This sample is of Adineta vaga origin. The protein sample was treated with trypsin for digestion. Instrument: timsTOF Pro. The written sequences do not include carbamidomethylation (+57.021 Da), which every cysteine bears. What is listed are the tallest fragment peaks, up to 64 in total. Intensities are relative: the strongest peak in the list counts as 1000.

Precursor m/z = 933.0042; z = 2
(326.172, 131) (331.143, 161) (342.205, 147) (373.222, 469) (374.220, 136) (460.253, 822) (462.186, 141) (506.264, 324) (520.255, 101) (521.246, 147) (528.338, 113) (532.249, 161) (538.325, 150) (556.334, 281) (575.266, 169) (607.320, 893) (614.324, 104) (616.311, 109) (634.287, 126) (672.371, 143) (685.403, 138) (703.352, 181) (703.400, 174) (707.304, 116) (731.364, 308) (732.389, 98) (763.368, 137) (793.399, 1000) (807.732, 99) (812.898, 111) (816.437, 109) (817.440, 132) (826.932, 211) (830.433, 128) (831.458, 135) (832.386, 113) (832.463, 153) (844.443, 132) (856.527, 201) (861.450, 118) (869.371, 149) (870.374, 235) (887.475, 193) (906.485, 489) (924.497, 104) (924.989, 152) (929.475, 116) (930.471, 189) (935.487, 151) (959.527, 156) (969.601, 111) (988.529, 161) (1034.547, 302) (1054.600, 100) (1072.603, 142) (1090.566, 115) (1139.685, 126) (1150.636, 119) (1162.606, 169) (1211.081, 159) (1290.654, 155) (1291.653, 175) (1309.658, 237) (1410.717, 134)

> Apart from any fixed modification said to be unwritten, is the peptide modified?
No, there is none to report.

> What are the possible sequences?
LVLETFQQLWFSPTR
Estimated probability: 0.99
Could also be: nothing close

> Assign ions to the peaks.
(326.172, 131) [unassigned] (331.143, 161) [unassigned] (342.205, 147) [int VLE] (373.222, 469) [y3+] (374.220, 136) [unassigned] (460.253, 822) [y4+] (462.186, 141) [unassigned] (506.264, 324) [unassigned] (520.255, 101) [unassigned] (521.246, 147) [unassigned] (528.338, 113) [a5+] (532.249, 161) [unassigned] (538.325, 150) [b5-H2O+] (556.334, 281) [b5+] (575.266, 169) [unassigned] (607.320, 893) [y5+] (614.324, 104) [unassigned] (616.311, 109) [unassigned] (634.287, 126) [unassigned] (672.371, 143) [unassigned] (685.403, 138) [b6-H2O+] (703.352, 181) [unassigned] (703.400, 174) [b6+] (707.304, 116) [unassigned] (731.364, 308) [unassigned] (732.389, 98) [unassigned] (763.368, 137) [unassigned] (793.399, 1000) [y6+] (807.732, 99) [unassigned] (812.898, 111) [unassigned] (816.437, 109) [unassigned] (817.440, 132) [unassigned] (826.932, 211) [y13++] (830.433, 128) [unassigned] (831.458, 135) [b7+] (832.386, 113) [unassigned] (832.463, 153) [unassigned] (844.443, 132) [unassigned] (856.527, 201) [unassigned] (861.450, 118) [unassigned] (869.371, 149) [unassigned] (870.374, 235) [unassigned] (887.475, 193) [unassigned] (906.485, 489) [y7+] (924.497, 104) [precursor-NH3++] (924.989, 152) [unassigned] (929.475, 116) [unassigned] (930.471, 189) [unassigned] (935.487, 151) [unassigned] (959.527, 156) [b8+] (969.601, 111) [unassigned] (988.529, 161) [unassigned] (1034.547, 302) [y8+] (1054.600, 100) [b9-H2O+] (1072.603, 142) [b9+] (1090.566, 115) [unassigned] (1139.685, 126) [unassigned] (1150.636, 119) [unassigned] (1162.606, 169) [y9+] (1211.081, 159) [unassigned] (1290.654, 155) [unassigned] (1291.653, 175) [y10-H2O+] (1309.658, 237) [y10+] (1410.717, 134) [y11+]
Probably co-isolated: AVCMLSNTTAIAEAWAR [z=2] - b3+ 331.143, b4+ 462.186, b5+ 575.266, y6+ 703.352, y7+ 816.437, y8+ 887.475